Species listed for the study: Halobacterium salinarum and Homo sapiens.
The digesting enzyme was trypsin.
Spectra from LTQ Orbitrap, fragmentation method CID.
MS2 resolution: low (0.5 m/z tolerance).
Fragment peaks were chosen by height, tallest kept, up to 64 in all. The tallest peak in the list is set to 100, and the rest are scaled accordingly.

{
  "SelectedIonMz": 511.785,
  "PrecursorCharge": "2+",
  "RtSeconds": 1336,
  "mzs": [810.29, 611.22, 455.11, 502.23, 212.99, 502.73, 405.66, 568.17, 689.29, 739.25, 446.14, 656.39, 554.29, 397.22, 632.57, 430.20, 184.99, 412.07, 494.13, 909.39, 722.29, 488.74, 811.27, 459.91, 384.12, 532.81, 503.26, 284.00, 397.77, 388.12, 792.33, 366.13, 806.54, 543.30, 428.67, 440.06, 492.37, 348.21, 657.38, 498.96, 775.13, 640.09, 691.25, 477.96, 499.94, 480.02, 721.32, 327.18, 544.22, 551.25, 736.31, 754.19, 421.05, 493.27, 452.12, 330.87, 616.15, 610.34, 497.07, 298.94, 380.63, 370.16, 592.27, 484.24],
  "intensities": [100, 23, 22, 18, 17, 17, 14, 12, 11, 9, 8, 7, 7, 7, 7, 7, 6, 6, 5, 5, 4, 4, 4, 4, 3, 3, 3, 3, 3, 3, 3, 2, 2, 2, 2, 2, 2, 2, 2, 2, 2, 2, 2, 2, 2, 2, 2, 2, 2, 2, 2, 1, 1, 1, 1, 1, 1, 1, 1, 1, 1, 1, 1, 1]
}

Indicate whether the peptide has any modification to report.
None to report.

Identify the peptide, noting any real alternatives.
IVAQGVADHL
ID confidence: 0.99
Competing matches: none close

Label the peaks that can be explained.
455.11 (y4); 554.29 (y5); 611.22 (y6); 739.25 (y7); 810.29 (y8); 405.66 (y8²⁺); 909.39 (y9); 212.99 (b2); 284.00 (b3); 412.07 (b4); 568.17 (b6); 366.13 (y3-H2O); 722.29 (y7-NH3); 792.33 (y8-H2O); 184.99 (a2); 502.73 (parent-H2O²⁺); 811.27 (y8 isotope)

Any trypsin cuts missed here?
No, none.

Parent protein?
Phosphoglucomutase/phospho-mannomutase (pmm, Q9HN30, Halobacterium salinarum), residues 26 to 35.